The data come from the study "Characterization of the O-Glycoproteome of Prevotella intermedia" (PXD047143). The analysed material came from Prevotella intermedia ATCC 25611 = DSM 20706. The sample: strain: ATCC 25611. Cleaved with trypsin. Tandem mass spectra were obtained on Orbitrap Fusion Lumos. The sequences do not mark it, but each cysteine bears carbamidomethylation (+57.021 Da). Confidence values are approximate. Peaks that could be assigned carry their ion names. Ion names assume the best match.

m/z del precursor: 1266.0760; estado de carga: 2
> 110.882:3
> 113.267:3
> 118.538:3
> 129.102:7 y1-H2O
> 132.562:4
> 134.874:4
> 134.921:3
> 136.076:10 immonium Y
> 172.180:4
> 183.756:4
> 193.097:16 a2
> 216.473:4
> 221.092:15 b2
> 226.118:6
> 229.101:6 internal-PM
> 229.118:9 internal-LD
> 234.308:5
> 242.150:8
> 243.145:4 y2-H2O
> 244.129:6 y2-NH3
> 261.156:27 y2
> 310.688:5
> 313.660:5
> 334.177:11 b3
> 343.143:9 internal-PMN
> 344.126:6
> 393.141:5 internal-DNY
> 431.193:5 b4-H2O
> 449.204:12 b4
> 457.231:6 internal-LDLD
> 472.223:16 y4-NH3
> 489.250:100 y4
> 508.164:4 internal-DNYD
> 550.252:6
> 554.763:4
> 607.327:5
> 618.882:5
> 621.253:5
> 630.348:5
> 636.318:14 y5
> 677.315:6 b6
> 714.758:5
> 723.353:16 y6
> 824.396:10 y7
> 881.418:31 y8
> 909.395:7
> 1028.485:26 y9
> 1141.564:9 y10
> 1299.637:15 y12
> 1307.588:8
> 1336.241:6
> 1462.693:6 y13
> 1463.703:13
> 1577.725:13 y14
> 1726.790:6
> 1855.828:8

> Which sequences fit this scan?
GYLDLDNYDYGTLFGTSFPMNK
ID confidence: 99%
Alternative assignments: none